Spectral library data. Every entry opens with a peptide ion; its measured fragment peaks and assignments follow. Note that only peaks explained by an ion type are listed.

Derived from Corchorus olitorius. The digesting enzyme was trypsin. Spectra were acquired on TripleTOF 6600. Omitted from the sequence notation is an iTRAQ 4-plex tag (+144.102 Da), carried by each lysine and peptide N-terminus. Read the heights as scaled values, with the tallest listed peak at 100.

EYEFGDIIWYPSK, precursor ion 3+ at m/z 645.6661
Masse 885.378, Int. 100 = b6+
Masse 475.294, Int. 90 = y3+
Masse 291.206, Int. 85 = y1+
Masse 566.262, Int. 72 = b3+
Masse 159.088, Int. 63 = imm(W)
Masse 378.237, Int. 45 = y2+
Masse 437.212, Int. 36 = b2+
Masse 538.259, Int. 27 = a3+
Masse 998.451, Int. 20 = b7+
Masse 311.164, Int. 19 = y4-NH3++
Masse 713.337, Int. 18 = b4+
Masse 980.463, Int. 18 = b7-H2O+
Probability: 99%